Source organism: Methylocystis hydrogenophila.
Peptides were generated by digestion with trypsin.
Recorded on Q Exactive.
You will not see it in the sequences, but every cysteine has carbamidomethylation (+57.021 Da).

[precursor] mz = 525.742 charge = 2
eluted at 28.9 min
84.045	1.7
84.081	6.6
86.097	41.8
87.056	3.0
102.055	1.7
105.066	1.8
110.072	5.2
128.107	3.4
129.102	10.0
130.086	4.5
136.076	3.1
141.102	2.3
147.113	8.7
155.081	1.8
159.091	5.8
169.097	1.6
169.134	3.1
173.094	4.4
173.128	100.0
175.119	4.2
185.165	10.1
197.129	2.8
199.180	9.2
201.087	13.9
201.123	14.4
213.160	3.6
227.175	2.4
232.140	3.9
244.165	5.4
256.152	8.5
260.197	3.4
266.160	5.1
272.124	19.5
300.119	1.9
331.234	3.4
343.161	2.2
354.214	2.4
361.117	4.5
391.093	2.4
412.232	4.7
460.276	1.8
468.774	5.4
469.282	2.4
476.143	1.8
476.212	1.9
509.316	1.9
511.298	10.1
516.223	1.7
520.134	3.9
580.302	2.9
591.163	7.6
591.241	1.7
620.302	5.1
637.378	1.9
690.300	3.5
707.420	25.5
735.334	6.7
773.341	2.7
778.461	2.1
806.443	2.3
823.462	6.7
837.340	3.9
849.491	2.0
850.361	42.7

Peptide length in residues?
9 residues in total.

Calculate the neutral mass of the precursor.
Applying (m/z − 1.00728) × 2 yields 1049.469 Da.

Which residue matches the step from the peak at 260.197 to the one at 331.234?
The distance between the peaks is 71.037, which fits the residue mass of alanine (A), 71.037.

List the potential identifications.
SIDDCEAIK
Confidence in the match: 99%

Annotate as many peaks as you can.
147.113 [y1] | 260.197 [y2] | 331.234 [y3] | 460.276 [y4] | 620.302 [y5] | 735.334 [y6] | 850.361 [y7] | 201.123 [b2] | 129.102 [y1-H2O] | 130.086 [y1-NH3] | 173.128 [a2] | 201.087 [int EA] | 361.117 [int CEA] | 391.093 [int DDC] | 476.143 [int DCEA] | 520.134 [int DDCE] | 84.045 [Imm-E-H2O] | 84.081 [Imm-K-NH3] | 86.097 [Imm-L/I] | 102.055 [Imm-E]

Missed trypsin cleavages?
Zero.

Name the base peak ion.
m/z 173.128 corresponds to a2, i.e. the first 2 residues (SI), charge 1+, minus CO.

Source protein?
Uncharacterized protein (EHO51_02315, A0A3G8M1V7, Methylocystis rosea), residues 68 to 76.

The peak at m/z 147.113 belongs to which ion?
The ion at m/z 147.113 is y1, corresponding to the last residue (K), charge 1+.